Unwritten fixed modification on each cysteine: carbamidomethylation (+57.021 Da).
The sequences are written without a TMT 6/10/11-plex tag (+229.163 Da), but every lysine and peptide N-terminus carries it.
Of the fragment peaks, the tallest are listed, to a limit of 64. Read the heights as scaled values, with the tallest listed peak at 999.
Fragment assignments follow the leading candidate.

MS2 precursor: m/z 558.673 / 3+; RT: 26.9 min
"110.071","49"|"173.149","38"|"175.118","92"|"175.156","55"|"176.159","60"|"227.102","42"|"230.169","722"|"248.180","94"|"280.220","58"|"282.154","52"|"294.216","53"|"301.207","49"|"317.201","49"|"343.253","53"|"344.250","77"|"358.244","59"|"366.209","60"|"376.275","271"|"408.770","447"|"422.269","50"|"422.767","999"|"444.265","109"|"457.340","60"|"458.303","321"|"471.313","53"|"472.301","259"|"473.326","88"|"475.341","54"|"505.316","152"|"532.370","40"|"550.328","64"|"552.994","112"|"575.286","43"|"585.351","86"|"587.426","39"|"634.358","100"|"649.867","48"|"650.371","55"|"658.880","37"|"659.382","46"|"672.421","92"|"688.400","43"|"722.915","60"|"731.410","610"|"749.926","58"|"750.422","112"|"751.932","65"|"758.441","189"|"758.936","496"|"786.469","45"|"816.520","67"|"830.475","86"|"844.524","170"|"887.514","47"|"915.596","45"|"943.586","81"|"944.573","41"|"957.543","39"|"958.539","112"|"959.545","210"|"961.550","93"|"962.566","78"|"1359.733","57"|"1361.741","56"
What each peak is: y1 376.275; y2 505.316; y3 634.358; y4 731.410; y4++ 366.209; y5 830.475; b1 587.426; b1++ 294.216; b2++ 358.244; b3 844.524; b3++ 422.767; b4 943.586; b4++ 472.301; b6++ 585.351; b7++ 649.867; a4 915.596; parent-NH3+++ 552.994; whole tag 230.169; b7++ isotope 650.371
Putative IDs:
1. KQEVPEEK (confident)
Modifications: only the fixed ones | Theoretical neutral mass: 1672.9968 Da | Share of listed intensity explained: 49% | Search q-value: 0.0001 | Neutral mass: 1672.997 Da | Order taken from the database: none

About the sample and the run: Species in the dataset: Homo sapiens and Mus musculus. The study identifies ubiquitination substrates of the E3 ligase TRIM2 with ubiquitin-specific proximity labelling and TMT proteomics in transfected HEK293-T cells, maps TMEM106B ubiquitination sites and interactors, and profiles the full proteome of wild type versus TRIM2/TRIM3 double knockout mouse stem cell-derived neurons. Sample details: method: TMT isobaric labelling, high pH reversed-phase fractionation, nanoLC-MS/MS DDA; fraction: fraction 11. Proteolysis was carried out with trypsin. Fragmentation mode: HCD.